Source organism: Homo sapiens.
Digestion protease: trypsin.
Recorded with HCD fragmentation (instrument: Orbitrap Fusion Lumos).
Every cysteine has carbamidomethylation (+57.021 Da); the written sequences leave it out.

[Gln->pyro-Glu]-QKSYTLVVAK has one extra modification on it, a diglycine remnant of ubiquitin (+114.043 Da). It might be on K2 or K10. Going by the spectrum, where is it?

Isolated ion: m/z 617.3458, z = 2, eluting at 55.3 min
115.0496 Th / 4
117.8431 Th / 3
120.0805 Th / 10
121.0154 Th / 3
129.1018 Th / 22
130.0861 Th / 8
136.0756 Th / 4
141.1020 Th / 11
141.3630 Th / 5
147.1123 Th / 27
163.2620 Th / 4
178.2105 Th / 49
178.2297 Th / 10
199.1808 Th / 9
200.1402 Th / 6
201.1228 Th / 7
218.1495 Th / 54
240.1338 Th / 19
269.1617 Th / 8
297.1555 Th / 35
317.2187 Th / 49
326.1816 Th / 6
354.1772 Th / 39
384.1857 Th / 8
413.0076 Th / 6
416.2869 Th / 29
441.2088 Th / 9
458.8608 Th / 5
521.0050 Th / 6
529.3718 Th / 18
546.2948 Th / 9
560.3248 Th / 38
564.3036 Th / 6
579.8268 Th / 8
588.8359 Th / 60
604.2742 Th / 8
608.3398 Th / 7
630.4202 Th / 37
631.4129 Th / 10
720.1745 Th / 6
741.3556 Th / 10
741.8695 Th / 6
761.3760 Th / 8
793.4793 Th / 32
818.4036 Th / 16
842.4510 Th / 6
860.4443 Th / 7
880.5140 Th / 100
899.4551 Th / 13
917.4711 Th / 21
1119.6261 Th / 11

With the modification at K2, the peptide reads [Gln->pyro-Glu]-QK[GG]SYTLVVAK. y2 at 218.1495, y3 at 317.2187 and y8 at 880.5140 will fit K2 but will not fit K10.

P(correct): 0.99
Marked peaks:
147.1123: y1
218.1495: y2
317.2187: y3
416.2869: y4
529.3718: y5
630.4202: y6
793.4793: y7
880.5140: y8
354.1772: b2
441.2088: b3
604.2742: b4
818.4036: b6
917.4711: b7
129.1018: y1-18
130.0861: y1-17
200.1402: y2-18
201.1228: y2-17
899.4551: b7-18
326.1816: a2
608.3398: parent-18^2
136.0756: imm Y